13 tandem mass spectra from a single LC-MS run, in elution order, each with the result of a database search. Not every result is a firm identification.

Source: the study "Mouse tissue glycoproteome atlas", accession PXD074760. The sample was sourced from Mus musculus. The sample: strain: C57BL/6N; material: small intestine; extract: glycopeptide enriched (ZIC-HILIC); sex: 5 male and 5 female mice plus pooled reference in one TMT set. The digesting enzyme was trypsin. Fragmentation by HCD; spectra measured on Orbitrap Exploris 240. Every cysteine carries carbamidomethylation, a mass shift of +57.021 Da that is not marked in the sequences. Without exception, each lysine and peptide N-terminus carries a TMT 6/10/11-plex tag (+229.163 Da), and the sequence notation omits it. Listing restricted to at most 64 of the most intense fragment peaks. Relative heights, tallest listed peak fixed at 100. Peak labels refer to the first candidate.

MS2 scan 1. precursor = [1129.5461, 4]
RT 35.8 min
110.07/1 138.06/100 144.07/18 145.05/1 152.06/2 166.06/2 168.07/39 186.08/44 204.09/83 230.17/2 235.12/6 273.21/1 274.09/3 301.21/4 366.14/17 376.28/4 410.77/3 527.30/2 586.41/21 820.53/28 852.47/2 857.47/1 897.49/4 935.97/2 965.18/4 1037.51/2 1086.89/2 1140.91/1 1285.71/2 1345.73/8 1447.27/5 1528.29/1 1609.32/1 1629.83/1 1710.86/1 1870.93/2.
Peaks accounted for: 376.28 (y1 +K) | 586.41 (y3 +PI) | 820.53 (y5 +PH) | 410.77 (y5^2+) | 301.21 (b1 +A) | 527.30 (b3 +PE) | 852.47 (b6 +PVE) | 273.21 (a1) | 138.06 (oxonium HexNAc fragment) | 144.07 (oxonium HexNAc fragment) | 168.07 (oxonium HexNAc-2H2O) | 186.08 (oxonium HexNAc-H2O) | 204.09 (oxonium HexNAc) | 274.09 (oxonium NeuAc-H2O) | 366.14 (oxonium HexHexNAc) | 897.49 (Y1^3+) | 965.18 (Y2^3+) | 1345.73 (Y1^2+) | 1447.27 (Y2^2+) | 1528.29 (Y3^2+) | 1609.32 (Y4^2+) | 235.12 (int PH) | 110.07 (imm. H) | 230.17 (intact tag)
Assignment: APEPVEIRENSTDPHPIK plus an N-glycan near 2028 Da; its composition is open - 90%

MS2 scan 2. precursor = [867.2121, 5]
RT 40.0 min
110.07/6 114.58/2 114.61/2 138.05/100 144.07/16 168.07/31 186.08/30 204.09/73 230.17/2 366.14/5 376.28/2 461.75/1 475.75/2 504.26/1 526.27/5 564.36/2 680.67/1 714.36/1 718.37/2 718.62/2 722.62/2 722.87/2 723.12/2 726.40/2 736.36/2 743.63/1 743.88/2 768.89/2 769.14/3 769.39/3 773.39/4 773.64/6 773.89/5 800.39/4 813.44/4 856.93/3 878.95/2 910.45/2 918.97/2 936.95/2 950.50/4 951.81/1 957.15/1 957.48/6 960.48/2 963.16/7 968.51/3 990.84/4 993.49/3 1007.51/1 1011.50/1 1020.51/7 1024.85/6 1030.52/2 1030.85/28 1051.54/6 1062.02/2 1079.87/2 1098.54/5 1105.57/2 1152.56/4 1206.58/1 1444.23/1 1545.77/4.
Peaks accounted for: 376.28 (y1 +K) | 564.36 (y3 +ST) | 918.97 (y14^2+) | 726.40 (b4) | 813.44 (b5 +S) | 950.50 (b6 +H) | 475.75 (b6^2+) | 1051.54 (b7 +T) | 526.27 (b7^2+) | 736.36 (b11^2+) | 800.39 (b12^2+ +Q) | 856.93 (b13^2+ +I) | 936.95 (b14^2+ +C) | 993.49 (b15^2+ +L) | 1062.02 (b16^2+ +H) | 768.89 (y11-17^2+) | 910.45 (y14-17^2+) | 960.48 (y15-18^2+) | 138.05 (oxonium HexNAc fragment) | 144.07 (oxonium HexNAc fragment) | 168.07 (oxonium HexNAc-2H2O) | 186.08 (oxonium HexNAc-H2O) | 204.09 (oxonium HexNAc) | 366.14 (oxonium HexHexNAc) | 722.62 (Y0^4+) | 773.39 (Y1^4+) | 963.16 (Y0^3+) | 1030.85 (Y1^3+) | 1098.54 (Y2^3+) | 1152.56 (Y3^3+) | 1206.58 (Y4^3+) | 1444.23 (Y0^2+) | 1545.77 (Y1^2+) | 110.07 (imm. H) | 230.17 (intact tag) | 722.87 (Y0^4+ iso1) | 723.12 (Y0^4+ iso2) | 769.39 (y11-17^2+ iso1) | 773.64 (Y1^4+ iso1) | 773.89 (Y1^4+ iso2)
Assignment: FTFTSHTPGEHQICLHSNSTK plus an N-glycan near 1445 Da; its composition is open - 90%

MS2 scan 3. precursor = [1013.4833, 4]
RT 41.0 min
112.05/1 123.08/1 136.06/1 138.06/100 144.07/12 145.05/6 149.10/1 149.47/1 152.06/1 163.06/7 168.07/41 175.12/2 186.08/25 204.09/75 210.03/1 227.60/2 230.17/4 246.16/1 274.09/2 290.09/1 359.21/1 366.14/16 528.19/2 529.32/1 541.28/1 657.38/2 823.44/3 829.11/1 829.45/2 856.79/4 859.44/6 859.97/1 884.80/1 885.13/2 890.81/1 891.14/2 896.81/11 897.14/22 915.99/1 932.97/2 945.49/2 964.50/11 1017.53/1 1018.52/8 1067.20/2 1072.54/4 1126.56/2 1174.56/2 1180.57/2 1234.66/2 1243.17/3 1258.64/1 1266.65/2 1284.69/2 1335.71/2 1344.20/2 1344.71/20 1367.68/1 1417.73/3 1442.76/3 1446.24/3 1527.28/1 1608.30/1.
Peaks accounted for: 175.12 (y1 +R) | 246.16 (y2 +A) | 541.28 (y5 +GTH) | 359.21 (b1 +E) | 529.32 (b3 +GL) | 657.38 (b4 +Q) | 859.44 (b6 +SD) | 1174.56 (b8 +WE) | 138.06 (oxonium HexNAc fragment) | 144.07 (oxonium HexNAc fragment) | 168.07 (oxonium HexNAc-2H2O) | 186.08 (oxonium HexNAc-H2O) | 204.09 (oxonium HexNAc) | 366.14 (oxonium HexHexNAc) | 528.19 (oxonium Hex2HexNAc) | 829.11 (Y0^3+) | 896.81 (Y1^3+) | 945.49 (Y1+Fuc^3+) | 1018.52 (Y3^3+) | 1072.54 (Y4^3+) | 1126.56 (Y5^3+) | 1243.17 (Y0^2+) | 1344.71 (Y1^2+) | 1417.73 (Y1+Fuc^2+) | 1446.24 (Y2^2+) | 1527.28 (Y3^2+) | 1608.30 (Y4^2+) | 230.17 (intact tag) | 829.45 (Y0^3+ iso1) | 897.14 (Y1^3+ iso1)
Assignment: EGLQSDWEVSKINGTHAR plus an N-glycan near 1566 Da; its composition is open - 90%

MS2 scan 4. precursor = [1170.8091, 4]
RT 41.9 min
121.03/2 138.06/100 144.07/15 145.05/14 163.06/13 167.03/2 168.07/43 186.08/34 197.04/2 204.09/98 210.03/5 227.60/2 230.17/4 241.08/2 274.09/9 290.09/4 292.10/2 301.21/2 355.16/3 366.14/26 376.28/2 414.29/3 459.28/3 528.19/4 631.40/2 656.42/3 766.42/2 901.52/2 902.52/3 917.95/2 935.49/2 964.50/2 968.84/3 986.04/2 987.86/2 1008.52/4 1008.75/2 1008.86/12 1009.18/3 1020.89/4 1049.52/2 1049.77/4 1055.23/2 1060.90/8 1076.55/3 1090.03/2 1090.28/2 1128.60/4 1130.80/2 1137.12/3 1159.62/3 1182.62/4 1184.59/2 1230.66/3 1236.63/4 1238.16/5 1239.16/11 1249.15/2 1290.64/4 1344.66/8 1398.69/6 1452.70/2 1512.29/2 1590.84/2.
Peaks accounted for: none made
Assignment: unknown

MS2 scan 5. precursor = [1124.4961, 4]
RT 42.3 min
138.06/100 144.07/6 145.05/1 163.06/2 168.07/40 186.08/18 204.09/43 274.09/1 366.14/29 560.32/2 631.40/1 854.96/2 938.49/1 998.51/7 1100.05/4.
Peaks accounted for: none made
Assignment: unassigned

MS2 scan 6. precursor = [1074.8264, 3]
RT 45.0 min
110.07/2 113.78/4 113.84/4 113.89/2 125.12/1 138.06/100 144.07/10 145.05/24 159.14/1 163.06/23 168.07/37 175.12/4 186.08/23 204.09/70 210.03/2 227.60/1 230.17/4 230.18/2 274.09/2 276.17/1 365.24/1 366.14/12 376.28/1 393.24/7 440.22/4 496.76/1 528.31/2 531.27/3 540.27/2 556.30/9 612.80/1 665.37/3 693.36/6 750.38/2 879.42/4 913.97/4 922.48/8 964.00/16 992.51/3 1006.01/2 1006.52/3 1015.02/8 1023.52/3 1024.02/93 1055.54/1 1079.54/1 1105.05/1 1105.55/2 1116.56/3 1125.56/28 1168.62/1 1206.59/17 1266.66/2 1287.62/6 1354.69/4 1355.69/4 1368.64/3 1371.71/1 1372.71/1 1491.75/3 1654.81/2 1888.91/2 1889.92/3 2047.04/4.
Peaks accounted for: 175.12 (y1 +R) | 276.17 (y2 +T) | 393.24 (b1 +Y) | 556.30 (b2 +Y) | 693.36 (b3 +H) | 750.38 (b4 +G) | 879.42 (b5 +E) | 440.22 (b5^2+) | 992.51 (b6 +L) | 496.76 (b6^2+) | 1079.54 (b7 +S) | 540.27 (b7^2+) | 1355.69 (b9 +YL) | 531.27 (b7-18^2+) | 612.80 (b8-18^2+) | 365.24 (a1) | 528.31 (a2) | 665.37 (a3) | 138.06 (oxonium HexNAc fragment) | 144.07 (oxonium HexNAc fragment) | 168.07 (oxonium HexNAc-2H2O) | 186.08 (oxonium HexNAc-H2O) | 204.09 (oxonium HexNAc) | 366.14 (oxonium HexHexNAc) | 922.48 (Y0^2+) | 1024.02 (Y1^2+) | 1125.56 (Y2^2+) | 1206.59 (Y3^2+) | 1287.62 (Y4^2+) | 1368.64 (Y5^2+) | 2047.04 (Y1) | 110.07 (imm. H)
Assignment: YYHGELSYLNVTR with an N-glycan of about 1379 Da, composition not settled - 90%

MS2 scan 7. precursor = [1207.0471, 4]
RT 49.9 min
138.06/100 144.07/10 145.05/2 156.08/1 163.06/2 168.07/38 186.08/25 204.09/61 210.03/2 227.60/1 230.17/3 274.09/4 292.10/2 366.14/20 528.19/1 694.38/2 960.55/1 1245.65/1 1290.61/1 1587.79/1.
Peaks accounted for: none made
Assignment: no reliable match

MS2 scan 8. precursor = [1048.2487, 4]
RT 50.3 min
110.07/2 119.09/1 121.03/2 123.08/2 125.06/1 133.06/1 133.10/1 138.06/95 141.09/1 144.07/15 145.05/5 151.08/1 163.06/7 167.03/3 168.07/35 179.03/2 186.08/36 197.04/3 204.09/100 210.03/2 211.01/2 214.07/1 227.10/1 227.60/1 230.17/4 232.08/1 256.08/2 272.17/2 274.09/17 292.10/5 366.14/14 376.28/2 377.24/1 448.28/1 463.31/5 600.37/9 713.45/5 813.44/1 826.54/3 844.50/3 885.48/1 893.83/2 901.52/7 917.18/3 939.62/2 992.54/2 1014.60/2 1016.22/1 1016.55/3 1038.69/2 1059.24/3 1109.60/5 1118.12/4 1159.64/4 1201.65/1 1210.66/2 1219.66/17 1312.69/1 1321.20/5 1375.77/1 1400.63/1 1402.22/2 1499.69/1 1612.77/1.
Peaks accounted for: 376.28 (y1 +K) | 463.31 (y2 +S) | 600.37 (y3 +H) | 713.45 (y4 +I) | 826.54 (y5 +I) | 939.62 (y6 +I) | 1038.69 (y7 +V) | 377.24 (b1 +F) | 138.06 (oxonium HexNAc fragment) | 144.07 (oxonium HexNAc fragment) | 168.07 (oxonium HexNAc-2H2O) | 186.08 (oxonium HexNAc-H2O) | 204.09 (oxonium HexNAc) | 274.09 (oxonium NeuAc-H2O) | 292.10 (oxonium NeuAc) | 366.14 (oxonium HexHexNAc) | 813.44 (Y1^3+) | 1118.12 (Y0^2+) | 1219.66 (Y1^2+) | 1321.20 (Y2^2+) | 1402.22 (Y3^2+) | 110.07 (imm. H) | 230.17 (intact tag)
Assignment: FTCNQTTDVIIIHSK with an N-glycan of about 1955 Da, composition not settled - 90%

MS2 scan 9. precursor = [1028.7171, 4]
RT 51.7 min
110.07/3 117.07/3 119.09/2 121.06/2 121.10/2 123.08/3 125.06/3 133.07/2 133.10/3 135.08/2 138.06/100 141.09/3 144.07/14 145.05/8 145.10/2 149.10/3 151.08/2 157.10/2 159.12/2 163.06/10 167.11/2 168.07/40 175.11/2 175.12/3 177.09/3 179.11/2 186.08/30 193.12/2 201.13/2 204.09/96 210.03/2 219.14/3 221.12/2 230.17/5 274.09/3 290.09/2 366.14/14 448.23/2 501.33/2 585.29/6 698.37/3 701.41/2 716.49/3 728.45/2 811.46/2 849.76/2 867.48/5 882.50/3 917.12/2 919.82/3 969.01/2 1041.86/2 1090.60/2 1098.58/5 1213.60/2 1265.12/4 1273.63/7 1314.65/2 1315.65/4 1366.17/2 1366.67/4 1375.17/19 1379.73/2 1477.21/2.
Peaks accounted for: 175.12 (y1 +R) | 448.23 (y3 +CL) | 585.29 (y4 +H) | 698.37 (y5 +I) | 811.46 (y6 +L) | 882.50 (y7 +A) | 1098.58 (y9 +SE) | 1213.60 (y10 +D) | 1314.65 (y11 +T) | 501.33 (b3 +TVA) | 728.45 (b5 +NL) | 1315.65 (b11-18) | 138.06 (oxonium HexNAc fragment) | 144.07 (oxonium HexNAc fragment) | 168.07 (oxonium HexNAc-2H2O) | 186.08 (oxonium HexNAc-H2O) | 204.09 (oxonium HexNAc) | 366.14 (oxonium HexHexNAc) | 917.12 (Y1^3+) | 1273.63 (Y0^2+) | 1375.17 (Y1^2+) | 110.07 (imm. H) | 230.17 (intact tag)
Assignment: TVANLSGCEATDSEALIHCLR, glycosylated (about 1566 Da of glycan, composition uncertain) - 90%

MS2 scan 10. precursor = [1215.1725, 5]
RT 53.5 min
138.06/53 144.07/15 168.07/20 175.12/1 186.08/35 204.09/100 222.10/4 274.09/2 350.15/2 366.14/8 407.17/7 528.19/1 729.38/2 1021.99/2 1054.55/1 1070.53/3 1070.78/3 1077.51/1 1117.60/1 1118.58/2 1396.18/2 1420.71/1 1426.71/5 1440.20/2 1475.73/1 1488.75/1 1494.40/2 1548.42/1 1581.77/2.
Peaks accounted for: none made
Assignment: unknown

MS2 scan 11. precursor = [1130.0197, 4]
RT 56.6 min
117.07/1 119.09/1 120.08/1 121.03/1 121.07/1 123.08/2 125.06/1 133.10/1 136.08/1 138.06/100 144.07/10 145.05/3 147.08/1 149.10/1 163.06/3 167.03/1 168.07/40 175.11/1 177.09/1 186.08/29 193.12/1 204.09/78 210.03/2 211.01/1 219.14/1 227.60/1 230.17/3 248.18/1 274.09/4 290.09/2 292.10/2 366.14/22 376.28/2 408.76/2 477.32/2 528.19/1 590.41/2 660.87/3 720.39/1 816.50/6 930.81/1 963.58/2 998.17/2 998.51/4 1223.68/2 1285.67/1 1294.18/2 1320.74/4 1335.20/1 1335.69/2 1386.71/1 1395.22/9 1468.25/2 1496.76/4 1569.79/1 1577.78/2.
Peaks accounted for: 376.28 (y1 +K) | 477.32 (y2 +T) | 590.41 (y3 +L) | 816.50 (y5 +PE) | 408.76 (y5^2+) | 963.58 (y6 +F) | 1223.68 (y8 +PY) | 1320.74 (y9 +P) | 660.87 (y9^2+) | 138.06 (oxonium HexNAc fragment) | 144.07 (oxonium HexNAc fragment) | 168.07 (oxonium HexNAc-2H2O) | 186.08 (oxonium HexNAc-H2O) | 204.09 (oxonium HexNAc) | 366.14 (oxonium HexHexNAc) | 528.19 (oxonium Hex2HexNAc) | 998.17 (Y2^3+) | 1395.22 (Y1^2+) | 1468.25 (Y1+Fuc^2+) | 1496.76 (Y2^2+) | 1569.79 (Y2+Fuc^2+) | 1577.78 (Y3^2+) | 120.08 (imm. F) | 136.08 (imm. Y) | 230.17 (intact tag) | 998.51 (Y2^3+ iso1)
Assignment: CRNDTLNYPPYFPELTK with an N-glycan of about 1931 Da, composition not settled - 90%

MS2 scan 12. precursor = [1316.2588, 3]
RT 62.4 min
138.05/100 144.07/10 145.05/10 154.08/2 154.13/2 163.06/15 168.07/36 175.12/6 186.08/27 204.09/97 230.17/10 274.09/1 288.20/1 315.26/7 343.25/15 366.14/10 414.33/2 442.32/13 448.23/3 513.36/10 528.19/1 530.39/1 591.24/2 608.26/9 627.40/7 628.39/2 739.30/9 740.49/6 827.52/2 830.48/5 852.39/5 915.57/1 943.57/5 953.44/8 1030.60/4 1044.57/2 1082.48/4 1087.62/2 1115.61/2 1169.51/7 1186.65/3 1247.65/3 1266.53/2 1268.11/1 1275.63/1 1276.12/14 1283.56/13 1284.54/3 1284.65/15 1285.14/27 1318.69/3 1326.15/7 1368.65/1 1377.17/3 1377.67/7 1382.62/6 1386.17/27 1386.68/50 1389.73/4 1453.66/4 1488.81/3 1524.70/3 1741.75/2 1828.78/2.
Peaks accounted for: none made
Assignment: unassigned

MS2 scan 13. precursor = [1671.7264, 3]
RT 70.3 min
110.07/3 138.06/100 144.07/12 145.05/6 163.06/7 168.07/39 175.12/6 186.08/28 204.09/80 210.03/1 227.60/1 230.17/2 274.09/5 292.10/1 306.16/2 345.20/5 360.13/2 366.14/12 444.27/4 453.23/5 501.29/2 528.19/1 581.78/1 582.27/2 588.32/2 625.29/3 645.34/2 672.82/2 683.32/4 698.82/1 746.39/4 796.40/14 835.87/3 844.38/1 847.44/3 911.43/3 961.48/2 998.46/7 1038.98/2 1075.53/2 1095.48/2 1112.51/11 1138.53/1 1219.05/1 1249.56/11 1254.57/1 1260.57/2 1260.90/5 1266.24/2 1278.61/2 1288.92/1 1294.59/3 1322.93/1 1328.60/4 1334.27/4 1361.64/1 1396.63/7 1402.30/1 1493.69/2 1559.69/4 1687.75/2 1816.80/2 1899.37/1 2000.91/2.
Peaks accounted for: none made
Assignment: unknown